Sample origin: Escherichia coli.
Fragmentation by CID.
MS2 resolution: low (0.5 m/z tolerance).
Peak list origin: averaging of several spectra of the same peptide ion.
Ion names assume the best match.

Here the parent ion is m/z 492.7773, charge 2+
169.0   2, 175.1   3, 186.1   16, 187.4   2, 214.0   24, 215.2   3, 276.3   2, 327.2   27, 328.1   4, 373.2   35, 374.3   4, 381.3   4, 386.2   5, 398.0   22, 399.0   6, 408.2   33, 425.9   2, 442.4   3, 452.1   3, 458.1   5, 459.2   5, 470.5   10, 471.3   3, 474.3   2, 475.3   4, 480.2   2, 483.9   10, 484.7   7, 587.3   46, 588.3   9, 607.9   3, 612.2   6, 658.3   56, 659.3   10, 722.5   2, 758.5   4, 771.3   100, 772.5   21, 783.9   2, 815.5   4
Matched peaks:
y_1 175.1
y_3 373.2
y_5 587.3
y_6 658.3
y_7 771.3
y_7²⁺ 386.2
b_2 214.0
b_3 327.2
b_4 398.0
b_6 612.2
b_5-NH3 480.2
a_2 186.1
parent-H2O²⁺ 483.9
y_3 isotope 374.3
b_4 isotope 399.0
y_5 isotope 588.3
y_6 isotope 659.3
Proposed sequence: NVLAVDPTR
Confidence: high, 99%
Modified residues: none
Molecular formula: C42H73N13O14
Theoretical neutral mass: 983.5400 Da
Matched intensity: 75%
Cleavages seen: 5 of 8
Taxon: Escherichia coli
Order not shown by the fragments: N1-V2, V5-D6, P7-T8